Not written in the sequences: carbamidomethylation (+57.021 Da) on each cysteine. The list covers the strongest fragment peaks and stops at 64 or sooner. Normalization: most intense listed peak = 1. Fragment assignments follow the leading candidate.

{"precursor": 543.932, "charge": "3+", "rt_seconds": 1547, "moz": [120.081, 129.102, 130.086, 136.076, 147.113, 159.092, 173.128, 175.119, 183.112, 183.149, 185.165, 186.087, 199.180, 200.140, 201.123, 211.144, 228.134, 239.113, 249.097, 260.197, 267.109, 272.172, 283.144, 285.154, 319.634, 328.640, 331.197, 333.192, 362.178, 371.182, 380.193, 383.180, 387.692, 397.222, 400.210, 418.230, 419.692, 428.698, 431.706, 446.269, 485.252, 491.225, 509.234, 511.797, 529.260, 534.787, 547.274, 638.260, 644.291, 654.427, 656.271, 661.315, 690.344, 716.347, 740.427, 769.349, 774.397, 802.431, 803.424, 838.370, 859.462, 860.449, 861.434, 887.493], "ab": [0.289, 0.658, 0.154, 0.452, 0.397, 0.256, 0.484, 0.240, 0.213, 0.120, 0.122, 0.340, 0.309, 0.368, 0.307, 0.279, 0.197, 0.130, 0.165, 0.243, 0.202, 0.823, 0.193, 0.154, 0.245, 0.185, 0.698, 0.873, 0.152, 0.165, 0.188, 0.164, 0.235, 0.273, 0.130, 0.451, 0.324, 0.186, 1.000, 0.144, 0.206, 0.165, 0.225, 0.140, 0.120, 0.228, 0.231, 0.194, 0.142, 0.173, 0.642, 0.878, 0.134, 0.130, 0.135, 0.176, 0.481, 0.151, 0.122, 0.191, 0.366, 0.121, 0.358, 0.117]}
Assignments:
  147.113 y1
  331.197 y3
  418.230 y4
  547.274 y5
  661.315 y6
  774.397 y7
  861.434 y8
  267.109 b2
  380.193 b3
  509.234 b4
  656.271 b5
  328.640 b5 2+
  769.349 b6
  428.698 b7 2+
  129.102 y1-H2O
  130.086 y1-NH3
  529.260 y5-H2O
  644.291 y6-NH3
  249.097 b2-H2O
  362.178 b3-H2O
  491.225 b4-H2O
  638.260 b5-H2O
  319.634 b5-H2O 2+
  838.370 b7-H2O
  419.692 b7-H2O 2+
  239.113 a2
Ranked matches:
- EHLEM(ox)ISLNESPSK (99%)
Modified residues: oxidation on M5 | Molecular formula: C68H112N18O26S | Matched intensity: 43% | Measured neutral mass: 1628.774 Da

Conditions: Organism(s): Psylliodes chrysocephalus. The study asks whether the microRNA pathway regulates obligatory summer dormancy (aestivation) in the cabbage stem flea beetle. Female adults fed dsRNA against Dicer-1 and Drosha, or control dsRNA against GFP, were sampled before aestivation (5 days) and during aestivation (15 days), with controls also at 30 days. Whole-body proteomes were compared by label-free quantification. Recorded for this sample: material: whole body, adult females (pool of 4). The digestion used trypsin. Mass spectrometer Q Exactive, fragmentation HCD.